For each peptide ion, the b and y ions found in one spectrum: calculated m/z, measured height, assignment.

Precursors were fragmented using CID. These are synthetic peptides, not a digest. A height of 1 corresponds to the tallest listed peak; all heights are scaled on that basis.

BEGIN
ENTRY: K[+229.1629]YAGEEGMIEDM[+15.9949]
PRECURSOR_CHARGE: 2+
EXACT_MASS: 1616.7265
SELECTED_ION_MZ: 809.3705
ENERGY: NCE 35
m/z|intensity|ion
281.080|0.03|y2
410.123|0.03|y3
521.328|0.03|b2
523.207|0.06|y4
548.271|0.06|b8++
592.366|0.06|b3
604.813|0.09|b9++
649.387|0.09|b4
654.247|0.03|y5
669.334|0.06|b10++
711.269|0.09|y6
726.848|1.00|b11++
778.430|0.25|b5
907.472|0.09|b6
964.494|0.03|b7
1026.375|0.03|y9
1095.534|0.16|b8
1097.413|0.03|y10
1208.618|0.28|b9
1337.661|0.09|b10
END

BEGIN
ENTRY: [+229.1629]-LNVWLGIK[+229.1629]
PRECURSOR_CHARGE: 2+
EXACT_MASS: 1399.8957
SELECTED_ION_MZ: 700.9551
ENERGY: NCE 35
m/z|intensity|ion
343.254|0.70|b1
376.276|0.62|y1
457.297|0.53|b2
489.360|0.17|y2
529.832|0.09|y7++
546.381|1.00|y3
556.366|0.68|b3
659.465|0.66|y4
742.445|0.53|b4
845.545|0.96|y5
855.529|0.57|b5
912.550|0.26|b6
944.613|0.19|y6
1025.635|0.34|b7
1058.656|0.66|y7
END

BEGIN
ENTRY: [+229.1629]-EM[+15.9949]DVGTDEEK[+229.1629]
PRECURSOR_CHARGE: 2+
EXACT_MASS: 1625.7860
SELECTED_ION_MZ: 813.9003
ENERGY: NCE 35
m/z|intensity|ion
359.213|0.15|b1
376.276|0.24|y1
503.766|0.04|y7++
505.318|0.22|y2
506.248|0.08|b2
561.280|0.02|y8++
621.275|0.66|b3
634.361|0.91|y3
720.344|0.19|b4
749.388|0.19|y4
777.365|0.11|b5
850.436|0.08|y5
878.413|0.04|b6
907.457|0.35|y6
993.440|0.44|b7
1006.525|1.00|y7
1121.552|0.08|y8
1122.482|0.16|b8
1251.525|0.10|b9
1268.588|0.03|y9
END

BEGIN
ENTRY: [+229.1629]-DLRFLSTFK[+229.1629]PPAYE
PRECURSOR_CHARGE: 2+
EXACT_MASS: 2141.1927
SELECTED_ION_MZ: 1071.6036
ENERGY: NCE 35
m/z|intensity|ion
345.197|0.03|b1
479.214|0.01|y4
576.266|0.15|y5
605.345|0.03|b8++
614.382|0.01|b3
761.451|0.02|b4
783.974|0.17|b9++
832.500|0.04|b10++
842.967|0.02|y12++
874.535|0.02|b5
881.027|0.03|b11++
899.509|1.00|y13++
916.545|0.10|b12++
933.524|0.07|y6
998.077|0.20|b13++
1181.640|0.02|y8
1209.683|0.06|b8
1268.672|0.01|y9
1381.756|0.01|y10
1528.825|0.02|y11
1566.941|0.12|b9
1798.010|0.03|y13
END

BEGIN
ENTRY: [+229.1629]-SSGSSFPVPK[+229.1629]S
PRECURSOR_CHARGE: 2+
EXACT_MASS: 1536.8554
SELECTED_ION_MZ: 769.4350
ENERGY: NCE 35
m/z|intensity|ion
317.202|0.07|b1
404.234|0.05|b2
461.256|0.06|b3
463.308|0.04|y2
539.311|0.04|y8++
548.288|0.09|b4
560.361|1.00|y3
567.821|0.07|y9++
611.337|0.06|y10++
635.320|0.24|b5
659.429|0.05|y4
756.482|0.44|y5
782.388|0.20|b6
879.441|0.07|b7
903.550|0.08|y6
978.509|0.38|b8
990.582|0.04|y7
1075.562|0.01|b9
1077.614|0.01|y8
1134.636|0.02|y9
1221.668|0.01|y10
END

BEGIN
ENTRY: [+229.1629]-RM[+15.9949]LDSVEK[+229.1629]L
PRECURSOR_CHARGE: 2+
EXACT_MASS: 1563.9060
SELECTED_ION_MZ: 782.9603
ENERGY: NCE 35
m/z|intensity|ion
386.271|0.05|b1
489.360|0.18|y2
618.402|0.04|y3
646.391|0.02|b3
717.471|0.16|y4
761.418|0.52|b4
804.503|1.00|y5
919.530|0.04|y6
947.518|0.01|b6
1032.614|0.03|y7
1076.561|0.08|b7
1179.649|0.03|y8
END

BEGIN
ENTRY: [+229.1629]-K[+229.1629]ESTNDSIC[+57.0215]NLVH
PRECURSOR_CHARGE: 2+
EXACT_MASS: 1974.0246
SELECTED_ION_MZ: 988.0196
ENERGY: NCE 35
m/z|intensity|ion
567.314|0.07|b6++
587.428|0.03|b1
610.830|0.02|b7++
642.303|0.02|y5
667.372|0.04|b8++
716.471|0.06|b2
747.387|0.06|b9++
755.387|0.01|y6
804.409|0.36|b10++
842.419|0.11|y7
860.951|1.00|b11++
904.550|0.01|b4
910.485|0.99|b12++
957.446|0.02|y8
1018.593|0.02|b5
1133.620|0.21|b6
1220.652|0.02|b7
1259.568|0.02|y11
1333.736|0.07|b8
1388.611|0.01|y12
1493.767|0.01|b9
1607.810|0.02|b10
1720.894|0.04|b11
1819.962|0.08|b12
END

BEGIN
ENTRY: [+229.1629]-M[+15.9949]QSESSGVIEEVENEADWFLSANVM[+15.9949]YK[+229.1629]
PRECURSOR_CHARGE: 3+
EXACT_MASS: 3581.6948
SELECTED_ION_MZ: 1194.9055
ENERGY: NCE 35
m/z|intensity|ion
376.276|0.11|y1
377.206|0.03|b1
505.264|0.04|b2
529.281|0.01|y7++
539.339|0.24|y2
585.823|0.02|y8++
592.296|0.03|b3
659.357|0.04|y9++
686.374|0.30|y3
721.339|0.17|b4
752.397|0.07|y10++
785.443|0.15|y4
808.371|0.07|b5
845.429|0.04|y12++
895.403|0.09|b6
899.486|0.81|y5
909.950|0.02|y13++
952.424|0.07|b7
966.972|0.03|y14++
970.523|0.46|y6
1031.493|0.15|y15++
1051.493|0.42|b8
1057.555|1.00|y7
1081.027|0.02|y16++
1145.549|0.07|y17++
1164.577|0.29|b9
1170.639|0.45|y8
1266.612|0.03|y19++
1293.619|0.18|b10
1316.146|0.03|y20++
1317.707|0.35|y9
1344.657|0.03|y21++
1388.173|0.02|y22++
1422.662|0.17|b11
1431.689|0.04|y23++
1496.210|0.02|y24++
1503.787|0.11|y10
1521.730|0.32|b12
1618.814|0.09|y11
1650.773|0.17|b13
1689.851|0.05|y12
1764.816|0.07|b14
1893.859|0.11|b15
1964.896|0.06|b16
END

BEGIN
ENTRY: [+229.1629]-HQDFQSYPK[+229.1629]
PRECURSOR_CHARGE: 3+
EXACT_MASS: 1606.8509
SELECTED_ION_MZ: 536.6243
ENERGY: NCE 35
m/z|intensity|ion
237.168|0.10|y2++
305.661|0.02|b3++
318.700|0.04|y3++
367.229|0.01|b1
376.276|0.06|y1
379.195|0.03|b4++
426.245|0.02|y5++
443.224|0.28|b5++
473.328|1.00|y2
486.740|0.29|b6++
495.288|0.03|b2
499.779|0.02|y6++
568.272|0.19|b7++
610.315|0.03|b3
616.799|0.01|b8++
636.392|0.07|y3
723.424|0.11|y4
757.383|0.04|b4
885.442|0.02|b5
972.474|0.02|b6
1135.537|0.03|b7
END

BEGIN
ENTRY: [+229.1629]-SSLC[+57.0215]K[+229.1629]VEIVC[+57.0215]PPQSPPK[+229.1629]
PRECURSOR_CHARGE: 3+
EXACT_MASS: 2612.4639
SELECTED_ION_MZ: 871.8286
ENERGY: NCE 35
m/z|intensity|ion
285.694|0.02|y3++
376.276|0.22|y1
441.766|0.05|y6++
473.328|0.09|y2
490.292|0.61|y7++
517.318|0.04|b3
567.341|0.04|b6++
570.381|0.40|y3
631.863|0.32|b7++
657.413|0.21|y4
688.405|0.37|b8++
737.939|0.62|b9++
785.472|0.08|y5
790.439|0.05|y12++
817.954|1.00|b10++
882.525|0.17|y6
969.068|0.03|y13++
979.577|0.75|y7
1022.552|0.23|b14++
1049.084|0.02|y14++
1105.626|0.03|y15++
1119.605|0.06|b16++
1133.675|0.01|b6
1139.608|0.15|y8
1238.677|0.05|y9
1262.718|0.01|b7
1351.760|0.06|y10
1375.802|0.03|b8
1474.870|0.14|b9
1480.803|0.02|y11
1634.901|0.18|b10
END

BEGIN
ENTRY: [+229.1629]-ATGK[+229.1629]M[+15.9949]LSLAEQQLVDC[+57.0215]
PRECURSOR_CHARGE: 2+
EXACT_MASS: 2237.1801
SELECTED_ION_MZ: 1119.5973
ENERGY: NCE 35
m/z|intensity|ion
506.228|0.02|y4
634.286|0.02|y5
638.889|0.02|b8++
674.407|0.03|b9++
738.928|0.07|b10++
762.345|0.02|y6
802.958|0.14|b11++
816.534|0.05|b4
866.987|0.52|b12++
891.388|0.45|y7
923.529|0.88|b13++
962.425|0.02|y8
963.570|0.05|b5
973.063|0.62|b14++
1030.577|1.00|b15++
1075.509|0.03|y9
1076.654|0.07|b6
1163.686|0.03|b7
1276.770|0.07|b8
1347.807|0.09|b9
1476.850|0.09|b10
1604.908|0.03|b11
1732.967|0.02|b12
END